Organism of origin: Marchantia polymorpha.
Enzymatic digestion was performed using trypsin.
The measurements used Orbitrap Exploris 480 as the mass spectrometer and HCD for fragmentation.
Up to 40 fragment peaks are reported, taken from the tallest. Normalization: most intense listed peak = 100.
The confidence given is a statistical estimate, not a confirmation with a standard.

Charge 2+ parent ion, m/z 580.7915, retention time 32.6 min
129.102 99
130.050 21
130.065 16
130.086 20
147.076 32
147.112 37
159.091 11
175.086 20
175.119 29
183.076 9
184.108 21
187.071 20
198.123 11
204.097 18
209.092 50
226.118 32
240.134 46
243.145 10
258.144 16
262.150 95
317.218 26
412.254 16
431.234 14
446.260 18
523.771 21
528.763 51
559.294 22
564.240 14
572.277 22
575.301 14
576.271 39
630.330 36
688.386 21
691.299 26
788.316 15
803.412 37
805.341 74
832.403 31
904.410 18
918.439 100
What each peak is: 147.112 y_1+ +K | 317.218 y_3+ +GL | 446.260 y_4+ +E | 575.301 y_5+ +E | 688.386 y_6+ +I | 803.412 y_7+ +D | 918.439 y_8+ +D | 523.771 y_9++ +K | 243.145 b_2+ +NK | 129.102 y_1-H2O+ | 130.086 y_1-NH3+ | 226.118 b_2-NH3+ | 572.277 prec-NH3++
Interpretation: NKDDIEEGLK 0.99
Mods: none | Calculated mass: 1159.5721 Da | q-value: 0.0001 | From protein: Stomatal closure-related actin-binding protein 1 (AXG93_402s1170, A0A176WCP6) | Protein positions: 117-126 | Neutral mass: 1159.568 Da | Residues whose order the peaks leave open: G8-L9